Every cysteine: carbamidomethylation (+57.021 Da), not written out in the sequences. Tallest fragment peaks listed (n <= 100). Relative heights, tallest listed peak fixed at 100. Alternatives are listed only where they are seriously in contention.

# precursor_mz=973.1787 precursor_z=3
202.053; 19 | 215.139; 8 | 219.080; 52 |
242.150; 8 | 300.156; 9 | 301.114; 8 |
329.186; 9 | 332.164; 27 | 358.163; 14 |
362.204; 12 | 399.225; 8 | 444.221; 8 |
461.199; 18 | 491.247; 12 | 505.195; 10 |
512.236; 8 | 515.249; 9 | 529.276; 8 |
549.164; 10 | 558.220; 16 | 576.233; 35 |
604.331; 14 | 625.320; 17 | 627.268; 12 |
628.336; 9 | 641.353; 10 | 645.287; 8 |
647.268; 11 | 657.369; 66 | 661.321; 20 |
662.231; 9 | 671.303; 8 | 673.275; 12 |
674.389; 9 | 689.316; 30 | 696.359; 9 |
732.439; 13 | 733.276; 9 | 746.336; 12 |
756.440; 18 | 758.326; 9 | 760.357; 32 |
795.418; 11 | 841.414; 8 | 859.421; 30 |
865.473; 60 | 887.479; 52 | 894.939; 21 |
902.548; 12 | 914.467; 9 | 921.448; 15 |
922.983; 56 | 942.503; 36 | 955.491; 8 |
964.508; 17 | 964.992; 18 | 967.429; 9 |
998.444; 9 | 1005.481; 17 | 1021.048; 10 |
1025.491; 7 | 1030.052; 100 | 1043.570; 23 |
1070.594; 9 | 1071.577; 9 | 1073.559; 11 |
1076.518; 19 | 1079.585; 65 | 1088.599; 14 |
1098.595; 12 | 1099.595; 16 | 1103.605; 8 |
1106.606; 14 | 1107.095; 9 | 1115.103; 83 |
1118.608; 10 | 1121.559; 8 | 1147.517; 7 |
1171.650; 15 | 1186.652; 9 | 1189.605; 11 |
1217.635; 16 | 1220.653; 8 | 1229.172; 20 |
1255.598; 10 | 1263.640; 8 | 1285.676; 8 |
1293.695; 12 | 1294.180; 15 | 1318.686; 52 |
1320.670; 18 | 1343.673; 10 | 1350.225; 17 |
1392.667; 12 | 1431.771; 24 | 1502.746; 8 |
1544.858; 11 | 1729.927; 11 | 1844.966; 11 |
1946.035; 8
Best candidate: AM(+15.99)LEDIAVLTN(+0.98)GQLITEDAGLKLENTK [0.99]
PTMs: oxidation on M2 and deamidation on N11
Elemental formula: C125H213N31O46S
Precursor mass error: +4.8 ppm
Explained intensity: 60%
Cleavages seen: 18 of 26
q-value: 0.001
Assignments: int LT = 215.14, b2 = 219.08, int QL = 242.15, int DIA = 300.16, int N(+0.98)GQ = 301.11, b3 = 332.16, int LED = 358.16, y3 = 362.20, int DIAV = 399.23, y4 = 491.25, int M(+15.99)LED = 505.20, b5-64 = 512.24, b5-18 = 558.22, b5 = 576.23, y5 = 604.33, b6-64 = 625.32, a6 = 661.32, b6-18 = 671.30, b6 = 689.32, b7-64 = 696.36, b7 = 760.36, b8-18 = 841.41, b8 = 859.42, y16^2+ = 865.47, y17-17^2+ = 914.47, y17^2+ = 922.98, y18-18^2+ = 964.51, y18-17^2+ = 964.99, y19-18^2+ = 1021.05, y19^2+ = 1030.05, y10-18 = 1070.59, y10-17 = 1071.58, b10 = 1073.56, y20^2+ = 1079.59, y10 = 1088.60, y21^2+ = 1115.10, y22^2+ = 1171.65, y11 = 1217.64, y23-17^2+ = 1220.65, y23^2+ = 1229.17, y24^2+ = 1293.70, y12 = 1318.69, y25^2+ = 1350.23, y13 = 1431.77, y14 = 1544.86, y16 = 1729.93, y17 = 1844.97, y18 = 1946.04

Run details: The proteins underwent trypsin digestion. The fragmentation method was HCD, and the measurements were made on Q Exactive.